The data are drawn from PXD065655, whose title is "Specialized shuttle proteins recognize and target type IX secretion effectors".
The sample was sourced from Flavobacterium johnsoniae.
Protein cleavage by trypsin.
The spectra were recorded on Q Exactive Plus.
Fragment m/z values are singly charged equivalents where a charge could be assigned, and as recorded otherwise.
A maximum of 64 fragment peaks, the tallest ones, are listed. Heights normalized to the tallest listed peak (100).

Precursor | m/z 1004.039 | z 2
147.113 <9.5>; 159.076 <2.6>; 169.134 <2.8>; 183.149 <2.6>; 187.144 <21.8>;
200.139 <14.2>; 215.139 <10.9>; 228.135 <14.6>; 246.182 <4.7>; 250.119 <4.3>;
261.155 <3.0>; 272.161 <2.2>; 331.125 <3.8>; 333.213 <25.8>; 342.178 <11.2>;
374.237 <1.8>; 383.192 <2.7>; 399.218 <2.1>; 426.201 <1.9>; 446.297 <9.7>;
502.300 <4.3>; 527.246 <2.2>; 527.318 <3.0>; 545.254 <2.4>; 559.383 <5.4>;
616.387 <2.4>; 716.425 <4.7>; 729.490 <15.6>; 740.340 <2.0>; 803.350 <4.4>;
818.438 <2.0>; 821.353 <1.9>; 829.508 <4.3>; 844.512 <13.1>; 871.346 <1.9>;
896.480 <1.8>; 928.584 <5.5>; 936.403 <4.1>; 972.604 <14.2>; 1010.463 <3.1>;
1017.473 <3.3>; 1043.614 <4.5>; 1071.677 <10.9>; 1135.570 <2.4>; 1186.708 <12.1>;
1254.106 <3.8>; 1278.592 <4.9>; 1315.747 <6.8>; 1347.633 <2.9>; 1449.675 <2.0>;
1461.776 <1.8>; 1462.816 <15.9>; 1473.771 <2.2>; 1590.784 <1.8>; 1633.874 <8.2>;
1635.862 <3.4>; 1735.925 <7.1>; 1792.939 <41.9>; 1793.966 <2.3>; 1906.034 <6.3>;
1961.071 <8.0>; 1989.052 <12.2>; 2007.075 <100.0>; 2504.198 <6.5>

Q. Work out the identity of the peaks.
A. 147.113 -> y1+ | 159.076 -> int GT | 187.144 -> a2+ | 215.139 -> b2+ | 246.182 -> y2+ | 272.161 -> b3+ | 331.125 -> int GTGD | 333.213 -> y3+ | 446.297 -> y4+ | 527.246 -> b6-H2O+ | 545.254 -> b6+ | 559.383 -> y5+ | 729.490 -> y7+ | 803.350 -> b8-H2O+ | 821.353 -> b8+ | 844.512 -> y8+ | 936.403 -> b9+ | 972.604 -> y9+ | 1071.677 -> y10+ | 1186.708 -> y11+ | 1278.592 -> b12+ | 1315.747 -> y12+ | 1462.816 -> y13+ | 1735.925 -> y16+ | 1792.939 -> y17+ | 1906.034 -> y18+ | 2007.075 -> prec+

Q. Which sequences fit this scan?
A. TLGTGDFEN(+0.98)VKDGLLISVK (prob. 99%)

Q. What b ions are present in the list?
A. b2, b3, b6, b8, b9 and b12.

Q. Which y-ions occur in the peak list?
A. y1, y2, y3, y4, y5, y7, y8, y9, y10, y11, y12, y13, y16, y17 and y18.

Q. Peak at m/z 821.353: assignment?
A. m/z 821.353 is assigned as b8+, that is, the first 8 residues (TLGTGDFE), charge 1+.

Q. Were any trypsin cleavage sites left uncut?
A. Yes; the enzyme missed 1, after K11.